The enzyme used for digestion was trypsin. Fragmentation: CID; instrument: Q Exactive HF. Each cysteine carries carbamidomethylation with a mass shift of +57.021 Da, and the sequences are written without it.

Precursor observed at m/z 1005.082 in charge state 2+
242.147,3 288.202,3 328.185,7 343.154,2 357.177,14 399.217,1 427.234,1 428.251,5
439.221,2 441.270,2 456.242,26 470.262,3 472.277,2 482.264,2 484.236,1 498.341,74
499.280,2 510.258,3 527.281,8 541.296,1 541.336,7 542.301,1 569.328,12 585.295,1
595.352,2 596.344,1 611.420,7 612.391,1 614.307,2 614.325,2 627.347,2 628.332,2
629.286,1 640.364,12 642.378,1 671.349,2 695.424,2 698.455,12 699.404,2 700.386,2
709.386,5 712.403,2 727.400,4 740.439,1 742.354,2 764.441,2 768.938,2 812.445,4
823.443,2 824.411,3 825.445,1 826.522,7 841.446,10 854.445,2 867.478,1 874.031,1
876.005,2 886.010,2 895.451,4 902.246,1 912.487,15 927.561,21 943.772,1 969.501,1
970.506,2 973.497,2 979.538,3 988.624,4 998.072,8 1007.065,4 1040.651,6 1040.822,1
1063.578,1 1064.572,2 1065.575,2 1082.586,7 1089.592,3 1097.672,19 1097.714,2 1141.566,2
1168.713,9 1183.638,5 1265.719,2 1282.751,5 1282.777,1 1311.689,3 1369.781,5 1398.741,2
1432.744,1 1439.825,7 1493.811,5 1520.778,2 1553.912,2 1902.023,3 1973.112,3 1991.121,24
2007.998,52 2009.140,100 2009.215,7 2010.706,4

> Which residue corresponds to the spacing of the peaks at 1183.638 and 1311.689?
That is a gap of 128.051, so it matches glutamine (Q) (residue mass 128.059).

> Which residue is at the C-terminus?
R, that is, arginine.

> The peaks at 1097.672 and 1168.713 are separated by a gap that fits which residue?
The match is alanine (A): gap 71.041, residue mass 71.037.

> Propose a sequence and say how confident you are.
  LQDVLASNAGLTQSIPILR (99%)

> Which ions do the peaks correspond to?
242.147 → b2
288.202 → y2
328.185 → internal-DVL
357.177 → b3
428.251 → a4
439.221 → b4-NH3
456.242 → b4
498.341 → y4
541.336 → a5
569.328 → b5
611.420 → y5
640.364 → b6
698.455 → y6
699.404 → a7
709.386 → b7-H2O
712.403 → y14-NH3++
727.400 → b7
768.938 → y15-NH3++
823.443 → b8-H2O
824.411 → b8-NH3
826.522 → y7
841.446 → b8
876.005 → y17-NH3++
895.451 → b9-NH3
912.487 → b9
927.561 → y8
969.501 → b10
970.506 → b10 isotope
1040.651 → y9
1064.572 → b11-H2O
1065.575 → b11-NH3
1082.586 → b11
1097.672 → y10
1168.713 → y11
1183.638 → b12
1265.719 → y12-NH3
1282.751 → y12
1311.689 → b13
1369.781 → y13
1398.741 → b14
1493.811 → b15-H2O
1553.912 → y15
2009.140 → precursor

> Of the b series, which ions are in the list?
b2, b3, b4, b5, b6, b7, b8, b9, b10, b11, b12, b13 and b14.

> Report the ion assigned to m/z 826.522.
The annotation at m/z 826.522 is y7, which stands for the last 7 residues (QSIPILR), charge 1+.

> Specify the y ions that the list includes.
y2, y4, y5, y6, y7, y8, y9, y10, y11, y12, y13 and y15.